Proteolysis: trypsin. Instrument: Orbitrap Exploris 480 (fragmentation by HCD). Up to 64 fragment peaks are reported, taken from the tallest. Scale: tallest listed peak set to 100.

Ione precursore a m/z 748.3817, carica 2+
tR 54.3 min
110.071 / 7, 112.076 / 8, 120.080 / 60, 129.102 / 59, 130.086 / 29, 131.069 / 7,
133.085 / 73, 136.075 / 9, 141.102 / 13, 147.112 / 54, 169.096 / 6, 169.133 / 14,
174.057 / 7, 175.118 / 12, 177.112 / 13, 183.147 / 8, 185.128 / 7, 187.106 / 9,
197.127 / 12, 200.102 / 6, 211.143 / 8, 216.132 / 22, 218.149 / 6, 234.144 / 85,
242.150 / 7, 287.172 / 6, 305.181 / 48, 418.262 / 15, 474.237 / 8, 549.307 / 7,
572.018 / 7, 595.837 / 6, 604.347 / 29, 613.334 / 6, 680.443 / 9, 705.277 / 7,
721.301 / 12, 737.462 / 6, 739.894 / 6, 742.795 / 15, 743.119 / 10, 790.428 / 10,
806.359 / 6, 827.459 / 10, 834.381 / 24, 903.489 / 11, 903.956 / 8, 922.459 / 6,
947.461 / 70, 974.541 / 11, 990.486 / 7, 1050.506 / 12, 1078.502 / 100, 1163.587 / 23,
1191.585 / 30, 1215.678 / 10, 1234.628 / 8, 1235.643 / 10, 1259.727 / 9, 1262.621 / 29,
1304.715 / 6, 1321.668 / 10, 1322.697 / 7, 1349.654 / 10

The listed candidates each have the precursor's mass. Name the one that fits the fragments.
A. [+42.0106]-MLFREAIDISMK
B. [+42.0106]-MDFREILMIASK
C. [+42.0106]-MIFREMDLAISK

B = [+42.0106]-MDFREILMIASK. Matching b and y ions: 5 for A, 16 for B and 8 for C.

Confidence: 0.99
Labelled peaks: y1 = 147.112, y2 = 234.144, y3 = 305.181, y4 = 418.262, y5 = 549.307, y10^2 = 604.347, y11 = 1322.697, b1 = 174.057, b5 = 721.301, b6 = 834.381, b7 = 947.461, b7^2 = 474.237, b8 = 1078.502, b9 = 1191.585, b10 = 1262.621, b11 = 1349.654, y1-H2O = 129.102, y1-NH3 = 130.086, y2-H2O = 216.132, y3-H2O = 287.172, y10-NH3^2 = 595.837, y11-H2O = 1304.715, a8 = 1050.506, a9 = 1163.587, a10 = 1234.628, a11 = 1321.668, internal IA = 185.128, Imm-F = 120.080